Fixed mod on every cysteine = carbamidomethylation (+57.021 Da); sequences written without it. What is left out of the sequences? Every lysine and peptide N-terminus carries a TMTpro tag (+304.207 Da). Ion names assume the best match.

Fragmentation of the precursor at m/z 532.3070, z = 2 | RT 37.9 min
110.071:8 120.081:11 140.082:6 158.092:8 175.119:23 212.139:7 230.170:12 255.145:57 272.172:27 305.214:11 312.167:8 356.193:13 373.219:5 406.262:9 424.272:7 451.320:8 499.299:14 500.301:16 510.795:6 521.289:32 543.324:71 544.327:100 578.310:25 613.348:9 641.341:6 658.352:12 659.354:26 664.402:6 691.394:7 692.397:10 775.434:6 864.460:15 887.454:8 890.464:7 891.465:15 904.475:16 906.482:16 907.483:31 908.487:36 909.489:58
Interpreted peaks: y1+ +R = 175.119, y2+ +P = 272.172, y3+ +T = 373.219, y5+ +GI = 543.324, y6+ +N[Deamidated] = 658.352, b1+ +T = 406.262, b2+ +N[Deamidated] = 521.289, b3+ +G = 578.310, b4+ +I = 691.394, y1-NH3+ = 158.092, y2-NH3+ = 255.145, y3-NH3+ = 356.193, whole tag = 305.214
Leading candidate: TN[Deamidated]GITPR (0.99)
Modifications: deamidation on N2 | Cleavages seen: 6 of 6 | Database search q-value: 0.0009 | Observed mass: 1062.599 Da | Residues the ladder does not order: none

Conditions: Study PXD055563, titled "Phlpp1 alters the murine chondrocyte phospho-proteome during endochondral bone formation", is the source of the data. The sample was taken from Mus musculus. Experimental condition: material: chondrocytes; extract: total protein (unenriched); fraction: 07. Enzymatic digestion was performed using trypsin. Instrument for these spectra: Orbitrap Fusion Lumos.